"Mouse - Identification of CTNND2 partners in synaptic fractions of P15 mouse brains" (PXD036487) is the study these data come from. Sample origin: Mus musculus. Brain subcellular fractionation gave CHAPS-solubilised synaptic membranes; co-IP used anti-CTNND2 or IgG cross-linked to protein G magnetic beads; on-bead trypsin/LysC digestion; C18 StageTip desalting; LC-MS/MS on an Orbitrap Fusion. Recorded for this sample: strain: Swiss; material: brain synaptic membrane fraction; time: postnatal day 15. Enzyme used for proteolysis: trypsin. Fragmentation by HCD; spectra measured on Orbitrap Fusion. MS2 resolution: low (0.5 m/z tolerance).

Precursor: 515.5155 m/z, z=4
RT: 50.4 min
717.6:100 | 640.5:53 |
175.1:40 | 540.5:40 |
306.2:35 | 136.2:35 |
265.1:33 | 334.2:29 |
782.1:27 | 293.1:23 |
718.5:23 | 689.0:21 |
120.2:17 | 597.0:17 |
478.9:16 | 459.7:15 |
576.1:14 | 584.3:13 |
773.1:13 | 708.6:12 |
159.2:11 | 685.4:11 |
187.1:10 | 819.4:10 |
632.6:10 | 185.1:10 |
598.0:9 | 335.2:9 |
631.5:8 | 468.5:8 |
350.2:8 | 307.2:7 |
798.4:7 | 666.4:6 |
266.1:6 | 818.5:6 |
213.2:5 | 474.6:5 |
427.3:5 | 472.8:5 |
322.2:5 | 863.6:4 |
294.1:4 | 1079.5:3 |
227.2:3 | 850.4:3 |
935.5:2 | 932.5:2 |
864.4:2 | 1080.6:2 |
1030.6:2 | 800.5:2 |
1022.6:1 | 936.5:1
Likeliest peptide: FWYEGPSLGSHLTPRPSK (0.99)
Modifications: none; Formula: C96H139N25O26; Intensity explained: 68%; Cleavages seen: 12 of 17; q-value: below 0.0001; Protein match: Putative ribosome-binding factor A, mitochondrial (Rbfa, Q6P3B9); Order taken from the database: F1-W2, P14-K18
What each peak is: {"120.2": "F immonium", "136.2": "Y immonium", "159.2": "W immonium", "306.2": "a2", "334.2": "b2", "427.3": "y12(3+)", "459.7": "y13(3+)", "468.5": "y8(2+)", "478.9": "y14(3+)", "540.5": "y10(2+)", "576.1": "y16(3+)", "584.3": "y5", "597.0": "y11(2+)", "631.5": "b11(2+) or y12-H2O(2+)", "640.5": "y12(2+)", "685.4": "y6", "689.0": "y13(2+)", "708.6": "y14-H2O(2+)", "717.6": "y14(2+)", "773.1": "y15-H2O(2+)", "782.1": "y15(2+)", "798.4": "y7", "863.6": "y16(2+)", "935.5": "y8", "936.5": "y8 M+1", "1022.6": "y9", "1079.5": "y10", "1080.6": "y10 M+1"}